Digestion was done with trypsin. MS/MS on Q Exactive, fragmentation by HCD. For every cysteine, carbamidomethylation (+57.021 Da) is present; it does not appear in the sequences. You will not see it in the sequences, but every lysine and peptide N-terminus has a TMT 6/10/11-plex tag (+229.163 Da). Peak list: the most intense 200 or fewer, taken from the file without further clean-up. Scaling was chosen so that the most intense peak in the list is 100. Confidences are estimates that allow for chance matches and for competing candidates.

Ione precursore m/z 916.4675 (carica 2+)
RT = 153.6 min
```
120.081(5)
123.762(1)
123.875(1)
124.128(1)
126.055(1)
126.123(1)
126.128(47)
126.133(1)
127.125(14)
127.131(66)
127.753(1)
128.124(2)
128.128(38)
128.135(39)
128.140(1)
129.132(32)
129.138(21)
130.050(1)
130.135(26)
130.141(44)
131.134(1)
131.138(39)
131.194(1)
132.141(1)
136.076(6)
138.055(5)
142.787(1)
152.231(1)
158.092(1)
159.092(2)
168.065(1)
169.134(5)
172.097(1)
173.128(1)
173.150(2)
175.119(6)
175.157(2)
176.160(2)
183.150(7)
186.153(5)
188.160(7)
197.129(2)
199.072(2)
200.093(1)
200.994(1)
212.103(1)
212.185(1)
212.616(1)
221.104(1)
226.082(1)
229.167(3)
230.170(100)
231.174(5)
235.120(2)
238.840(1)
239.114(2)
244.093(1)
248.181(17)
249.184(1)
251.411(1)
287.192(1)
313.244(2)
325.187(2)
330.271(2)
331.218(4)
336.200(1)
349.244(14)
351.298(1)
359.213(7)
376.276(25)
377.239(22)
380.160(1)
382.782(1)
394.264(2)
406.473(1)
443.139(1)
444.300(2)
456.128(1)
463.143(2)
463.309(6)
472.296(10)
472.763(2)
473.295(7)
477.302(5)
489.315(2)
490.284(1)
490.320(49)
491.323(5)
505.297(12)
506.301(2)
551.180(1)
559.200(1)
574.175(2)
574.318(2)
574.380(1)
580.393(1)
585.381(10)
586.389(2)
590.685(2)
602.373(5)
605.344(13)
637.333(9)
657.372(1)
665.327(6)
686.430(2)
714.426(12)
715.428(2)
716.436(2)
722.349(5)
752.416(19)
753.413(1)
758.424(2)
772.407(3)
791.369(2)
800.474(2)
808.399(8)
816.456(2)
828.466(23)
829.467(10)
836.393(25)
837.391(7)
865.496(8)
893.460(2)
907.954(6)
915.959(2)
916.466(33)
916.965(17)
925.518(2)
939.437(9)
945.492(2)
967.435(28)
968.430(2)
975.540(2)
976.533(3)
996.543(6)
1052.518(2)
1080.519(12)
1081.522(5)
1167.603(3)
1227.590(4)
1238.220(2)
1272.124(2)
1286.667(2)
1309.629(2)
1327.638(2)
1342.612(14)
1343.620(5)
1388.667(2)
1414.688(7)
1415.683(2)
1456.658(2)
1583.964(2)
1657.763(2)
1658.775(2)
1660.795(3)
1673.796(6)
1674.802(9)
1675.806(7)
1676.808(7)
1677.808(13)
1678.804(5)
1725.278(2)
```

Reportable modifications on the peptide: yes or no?
No, none.

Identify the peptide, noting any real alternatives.
FQCGNMIFDNK
ID confidence: high

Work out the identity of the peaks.
120.081 = F immonium | 126.123 = tag reporter | 126.128 = tag reporter | 126.133 = tag reporter | 127.125 = tag reporter | 127.131 = tag reporter | 128.124 = tag reporter | 128.128 = tag reporter | 128.135 = tag reporter | 128.140 = tag reporter | 129.132 = tag reporter | 129.138 = tag reporter | 130.135 = tag reporter | 130.141 = tag reporter | 131.134 = tag reporter | 131.138 = tag reporter | 132.141 = tag reporter iso1 | 230.170 = intact tag | 231.174 = intact tag iso1 | 349.244 = a1 | 376.276 = y1 | 377.239 = b1 | 463.143 = int. CGNM | 477.302 = a2 | 490.320 = y2 | 491.323 = y2 iso1 | 505.297 = b2 | 506.301 = b2 iso1 | 605.344 = y3 | 637.333 = a3 | 665.327 = b3 | 722.349 = b4 | 752.416 = y4 | 753.413 = y4 iso1 | 808.399 = a5 | 836.393 = b5 | 837.391 = b5 iso1 | 865.496 = y5 | 907.954 = precursor-NH3++ | 916.466 = precursor++ | 916.965 = precursor++ iso1 | 939.437 = a6 | 967.435 = b6 | 968.430 = b6 iso1 | 996.543 = y6 | 1052.518 = a7 | 1080.519 = b7 | 1081.522 = b7 iso1 | 1167.603 = y8 | 1227.590 = b8 | 1309.629 = y9-H2O | 1327.638 = y9 | 1342.612 = b9 | 1343.620 = b9 iso1 | 1456.658 = b10

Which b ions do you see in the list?
b1, b2, b3, b4, b5, b6, b7, b8, b9 and b10.

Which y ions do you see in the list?
y1, y2, y3, y4, y5, y6, y8 and y9.